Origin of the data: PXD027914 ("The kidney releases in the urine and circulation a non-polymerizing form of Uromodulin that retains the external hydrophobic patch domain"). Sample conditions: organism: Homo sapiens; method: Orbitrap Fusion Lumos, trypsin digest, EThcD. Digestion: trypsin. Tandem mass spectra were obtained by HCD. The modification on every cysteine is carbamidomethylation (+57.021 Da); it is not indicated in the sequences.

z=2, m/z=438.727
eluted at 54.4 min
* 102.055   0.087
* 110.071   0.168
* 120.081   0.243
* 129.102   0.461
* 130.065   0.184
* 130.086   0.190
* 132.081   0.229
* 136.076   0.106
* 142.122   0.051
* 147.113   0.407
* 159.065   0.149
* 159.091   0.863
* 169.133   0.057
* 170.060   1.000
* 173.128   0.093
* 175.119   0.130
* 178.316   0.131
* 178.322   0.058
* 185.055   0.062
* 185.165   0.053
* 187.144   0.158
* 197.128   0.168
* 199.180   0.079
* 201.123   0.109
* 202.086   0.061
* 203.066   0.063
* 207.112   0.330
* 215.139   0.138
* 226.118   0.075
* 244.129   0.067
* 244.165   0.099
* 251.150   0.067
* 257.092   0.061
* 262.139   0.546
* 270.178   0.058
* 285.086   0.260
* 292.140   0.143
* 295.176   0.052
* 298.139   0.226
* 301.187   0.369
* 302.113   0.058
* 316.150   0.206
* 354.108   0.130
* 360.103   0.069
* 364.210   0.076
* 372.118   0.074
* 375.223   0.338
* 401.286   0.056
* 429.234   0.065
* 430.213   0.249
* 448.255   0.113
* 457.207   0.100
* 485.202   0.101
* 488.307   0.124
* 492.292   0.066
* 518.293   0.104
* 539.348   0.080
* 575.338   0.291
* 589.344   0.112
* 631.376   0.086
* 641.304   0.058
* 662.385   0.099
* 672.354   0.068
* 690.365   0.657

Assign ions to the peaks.
y1 at 147.113, y2 at 262.139, y3 at 375.223, y4 at 488.307, y5 at 575.338, y6 at 690.365, b2 at 302.113, y1-H2O at 129.102, y1-NH3 at 130.086, y2-H2O at 244.129, y6-H2O at 672.354, precursor-NH3++ at 430.213, int(DSL-H2O) at 298.139, int(DSL) at 316.150, int(DSLL) at 429.234, immonium W at 159.091

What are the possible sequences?
WDSLLDK
Reliability: almost certain, 99%
Other candidates: n/a